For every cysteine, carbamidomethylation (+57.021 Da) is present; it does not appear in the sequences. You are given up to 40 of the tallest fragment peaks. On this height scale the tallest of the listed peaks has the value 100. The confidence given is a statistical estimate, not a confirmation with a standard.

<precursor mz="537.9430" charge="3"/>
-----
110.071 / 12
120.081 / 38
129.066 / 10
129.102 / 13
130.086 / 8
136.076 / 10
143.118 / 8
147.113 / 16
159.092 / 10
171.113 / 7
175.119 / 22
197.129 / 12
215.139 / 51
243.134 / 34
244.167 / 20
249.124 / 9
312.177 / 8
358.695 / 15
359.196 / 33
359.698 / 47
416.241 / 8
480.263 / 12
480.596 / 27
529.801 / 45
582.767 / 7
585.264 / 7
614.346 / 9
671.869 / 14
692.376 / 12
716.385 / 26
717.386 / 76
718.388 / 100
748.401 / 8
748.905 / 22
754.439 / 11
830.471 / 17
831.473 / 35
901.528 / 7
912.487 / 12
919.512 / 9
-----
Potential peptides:
1. GASAINWTLIHGDEK	0.90
Modifications: none | Elemental formula: C71H110N20O23 | Theoretical neutral mass: 1610.8053 Da | Precursor error: +1.2 ppm | Matched intensity: 10% | Backbone bonds with an ion: 4 of 14 | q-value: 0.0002 | Neutral mass: 1610.807 Da | Order not fixed by the main ion series: G1-A2, S3-W7, T8-I10, H11-E14
Fragment assignments: 147.113: y1; 129.102: y1-H2O; 912.487: y8; 110.071: imm(H); 129.066: b2; 159.092: imm(W); 130.086: y1-NH3; 585.264: y5

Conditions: Organism(s): Scophthalmus maximus. Sample conditions: material: liver lipid droplets; time: 48 hours post-injection; treatment: PBS injection (control). Enzyme: trypsin. How were the spectra acquired? On Q Exactive HF, using HCD.